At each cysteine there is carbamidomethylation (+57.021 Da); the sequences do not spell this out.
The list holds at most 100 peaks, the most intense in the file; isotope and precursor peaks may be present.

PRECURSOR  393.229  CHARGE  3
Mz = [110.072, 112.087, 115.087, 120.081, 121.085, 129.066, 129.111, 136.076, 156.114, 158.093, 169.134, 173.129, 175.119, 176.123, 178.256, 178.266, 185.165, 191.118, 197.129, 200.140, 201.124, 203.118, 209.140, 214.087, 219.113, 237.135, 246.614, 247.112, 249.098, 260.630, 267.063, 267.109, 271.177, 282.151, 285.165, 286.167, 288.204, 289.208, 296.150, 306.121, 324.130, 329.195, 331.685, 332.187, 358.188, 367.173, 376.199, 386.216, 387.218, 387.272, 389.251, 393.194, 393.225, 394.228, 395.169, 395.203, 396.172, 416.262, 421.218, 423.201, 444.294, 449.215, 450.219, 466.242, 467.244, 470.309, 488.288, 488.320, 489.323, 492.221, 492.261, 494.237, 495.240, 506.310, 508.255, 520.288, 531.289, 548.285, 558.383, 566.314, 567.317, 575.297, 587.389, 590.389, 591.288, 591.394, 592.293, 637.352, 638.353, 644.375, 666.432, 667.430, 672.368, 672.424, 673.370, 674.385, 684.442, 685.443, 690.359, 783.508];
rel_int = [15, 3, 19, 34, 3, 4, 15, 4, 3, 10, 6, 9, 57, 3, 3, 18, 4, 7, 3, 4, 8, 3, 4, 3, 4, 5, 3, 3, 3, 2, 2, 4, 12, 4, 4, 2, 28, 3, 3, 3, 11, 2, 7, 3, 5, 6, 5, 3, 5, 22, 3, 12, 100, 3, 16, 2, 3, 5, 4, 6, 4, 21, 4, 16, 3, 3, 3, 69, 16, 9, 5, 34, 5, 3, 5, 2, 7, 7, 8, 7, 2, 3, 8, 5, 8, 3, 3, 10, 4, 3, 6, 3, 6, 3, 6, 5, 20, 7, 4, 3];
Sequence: AGEHVPVTVLR (prob. 0.99)
Modified residues: none; Backbone bonds with an ion: 8 of 10; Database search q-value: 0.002; Protein: Large ribosomal subunit protein uL3 (rplC, Q2K9L6); Location: 19-29; Measured neutral mass: 1176.665 Da; Order taken from the database: A1-G2, E3-H4
Interpreted peaks: y4+ at 488.320; y1+ at 175.119; b5+ at 494.237; y2+ at 288.204; y3+ at 387.272; y6+ at 684.442; b4+ at 395.169; y4+ 13C at 489.323; a5+ at 466.242; Imm-H at 110.072; y2-NH3+ at 271.177; int(GEH) at 324.130; y1-NH3+ at 158.093; int(VT-CO) at 173.129; b6+ at 591.288; int(VT) at 201.124; y5+ at 587.389; y6+ 13C at 685.443; int(GEHV) at 423.201; a4+ at 367.173; int(VP-CO) at 169.134; y6-H2O+ at 666.432; b5+ 13C at 495.240; int(HV) at 237.135; int(EH) at 267.109; int(HV-CO) at 209.140; b7+ at 690.359; b2+ at 129.066; int(VP) at 197.129; y2+ 13C at 289.208; int(GEH-H2O) at 306.121; y7+ at 783.508; b6++ at 296.150; y6-H2O+ 13C at 667.430; b4+ 13C at 396.172; y4-H2O+ at 470.309; y1+ 13C at 176.123; int(EH-H2O) at 249.098; a5+ 13C at 467.244; Imm-R-NH3 at 112.087; b6+ 13C at 592.293

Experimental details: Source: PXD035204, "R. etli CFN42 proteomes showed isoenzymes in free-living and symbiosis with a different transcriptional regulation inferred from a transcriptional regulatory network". The sample under study is from Rhizobium etli CFN 42. Conditions of this sample: strain: CFN42; material: free-living cells; setting: free-living culture; time: 6 h growth; medium: minimal medium with ammonium chloride and succinate. Digestion enzyme: trypsin. Instrument: LTQ (fragmentation by HCD).